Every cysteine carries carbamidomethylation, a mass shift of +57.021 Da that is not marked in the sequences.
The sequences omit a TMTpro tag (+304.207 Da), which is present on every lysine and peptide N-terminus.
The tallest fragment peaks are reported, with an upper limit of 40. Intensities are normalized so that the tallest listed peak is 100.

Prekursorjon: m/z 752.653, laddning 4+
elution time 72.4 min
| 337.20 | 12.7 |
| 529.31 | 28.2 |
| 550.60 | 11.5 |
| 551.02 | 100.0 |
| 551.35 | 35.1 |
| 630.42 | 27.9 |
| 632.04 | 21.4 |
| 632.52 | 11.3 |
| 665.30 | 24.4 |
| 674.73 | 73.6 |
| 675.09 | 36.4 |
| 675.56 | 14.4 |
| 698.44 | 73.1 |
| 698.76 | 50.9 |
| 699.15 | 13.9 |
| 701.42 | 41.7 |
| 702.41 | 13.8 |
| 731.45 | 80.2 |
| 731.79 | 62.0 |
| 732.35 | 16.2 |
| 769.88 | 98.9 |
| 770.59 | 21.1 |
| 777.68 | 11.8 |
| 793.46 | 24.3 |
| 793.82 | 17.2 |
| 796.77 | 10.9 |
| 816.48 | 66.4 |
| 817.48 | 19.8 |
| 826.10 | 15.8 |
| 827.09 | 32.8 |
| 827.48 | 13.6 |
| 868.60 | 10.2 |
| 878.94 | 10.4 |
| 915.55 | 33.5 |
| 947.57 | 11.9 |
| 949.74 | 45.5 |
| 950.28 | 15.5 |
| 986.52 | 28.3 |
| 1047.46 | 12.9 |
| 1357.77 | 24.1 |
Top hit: RPDLPKGYDGWQAVDATPQER (99%)
Matched intensity: 52%
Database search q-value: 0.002
Measured neutral mass: 3006.583 Da
Matched peaks:
- 337.20: b3++
- 529.31: y4
- 630.42: y5
- 675.09: b12+++
- 698.44: b13+++
- 701.42: y6
- 702.41: y6 isotope
- 731.45: b14+++
- 769.88: b15+++
- 793.82: b16+++
- 816.48: y7
- 817.48: y7 isotope
- 826.10: b9++
- 827.48: b17+++
- 915.55: y8
- 947.57: b11++
- 986.52: y9
- 1047.46: b13++
- 1357.77: y12

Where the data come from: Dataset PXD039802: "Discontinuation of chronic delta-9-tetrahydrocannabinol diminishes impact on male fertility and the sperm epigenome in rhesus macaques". The origin of the sample is Macaca mulatta. Experimental condition: run type: fraction series; material: seminal fluid; mixed conditions: pre-THC, moderate THC, heavy THC and post-discontinuation samples plus pooled reference. The protein sample was treated with trypsin for digestion. Spectra were acquired on Orbitrap Fusion. Fragments were measured at unit resolution, so match them within 0.5 m/z.